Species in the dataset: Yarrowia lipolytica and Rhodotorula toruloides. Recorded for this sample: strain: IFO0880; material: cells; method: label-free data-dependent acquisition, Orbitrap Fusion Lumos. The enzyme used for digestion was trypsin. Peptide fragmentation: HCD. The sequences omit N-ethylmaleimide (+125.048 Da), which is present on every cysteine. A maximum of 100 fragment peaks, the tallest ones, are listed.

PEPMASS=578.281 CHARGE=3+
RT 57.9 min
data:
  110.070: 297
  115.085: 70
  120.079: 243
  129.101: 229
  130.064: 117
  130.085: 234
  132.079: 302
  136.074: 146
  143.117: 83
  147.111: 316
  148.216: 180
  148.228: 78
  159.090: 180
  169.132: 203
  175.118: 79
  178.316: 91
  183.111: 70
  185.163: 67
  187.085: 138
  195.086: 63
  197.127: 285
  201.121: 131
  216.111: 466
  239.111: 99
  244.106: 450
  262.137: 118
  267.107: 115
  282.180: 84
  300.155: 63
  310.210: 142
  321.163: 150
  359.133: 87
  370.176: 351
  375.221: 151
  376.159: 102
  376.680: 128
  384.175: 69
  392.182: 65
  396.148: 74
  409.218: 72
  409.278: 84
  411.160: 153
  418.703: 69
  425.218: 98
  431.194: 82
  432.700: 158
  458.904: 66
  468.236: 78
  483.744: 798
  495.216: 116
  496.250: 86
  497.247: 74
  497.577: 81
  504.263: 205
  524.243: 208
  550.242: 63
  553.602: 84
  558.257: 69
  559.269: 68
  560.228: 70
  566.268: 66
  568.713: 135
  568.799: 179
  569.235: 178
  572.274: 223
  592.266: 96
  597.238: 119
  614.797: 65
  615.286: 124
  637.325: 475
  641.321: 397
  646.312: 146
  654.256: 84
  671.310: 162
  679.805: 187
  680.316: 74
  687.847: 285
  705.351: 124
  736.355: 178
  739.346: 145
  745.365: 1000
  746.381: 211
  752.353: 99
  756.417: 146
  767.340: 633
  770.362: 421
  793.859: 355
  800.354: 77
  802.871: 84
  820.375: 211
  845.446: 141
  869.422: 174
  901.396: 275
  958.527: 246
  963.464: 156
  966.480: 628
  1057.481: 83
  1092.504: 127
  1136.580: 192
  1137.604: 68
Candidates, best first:
* GWDTHGLPVEHEIDK, probability 99%
Chemical formula: C77H113N21O25
Share of listed intensity explained: 67%
Backbone bonds with an ion: 14 of 14
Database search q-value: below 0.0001
Neutral mass: 1731.821 Da
Termini: one end was not made by the enzyme
Stretches of unproven order: none
Assignments: 147.111 -> y1 +K; 262.137 -> y2 +D; 375.221 -> y3 +I; 504.263 -> y4 +E; 641.321 -> y5 +H; 321.163 -> y5^2; 770.362 -> y6 +E; 869.422 -> y7 +V; 966.480 -> y8 +P; 483.744 -> y8^2; 1136.580 -> y10 +GL; 568.799 -> y10^2; 637.325 -> y11^2 +H; 687.847 -> y12^2 +T; 458.904 -> y12^3; 745.365 -> y13^2 +D; 497.247 -> y13^3; 559.269 -> y14^3 +W; 244.106 -> b2 +GW; 359.133 -> b3 +D; 597.238 -> b5 +TH; 654.256 -> b6 +G; 767.340 -> b7 +L; 384.175 -> b7^2; 432.700 -> b8^2 +P; 963.464 -> b9 +V; 1092.504 -> b10 +E; 615.286 -> b11^2 +H; 679.805 -> b12^2 +E; 736.355 -> b13^2 +I; 793.859 -> b14^2 +D; 129.101 -> y1-18; 130.085 -> y1-17; 752.353 -> y6-18; 376.680 -> y6-18^2; 216.111 -> a2; 739.346 -> a7; 572.274 -> precursor-18^3; 169.132 -> internal PV-28; 195.086 -> internal HG; 197.127 -> internal PV; 239.111 -> internal TH; 267.107 -> internal EH; 310.210 -> internal LPV; 396.148 -> internal EHE; 409.218 -> internal THGL; 411.160 -> internal DTHG; 495.216 -> internal VEHE; 592.266 -> internal PVEHE; 705.351 -> internal PVEHEI; 110.070 -> imm(H); 159.090 -> imm(W); 497.577 -> y13^3 iso1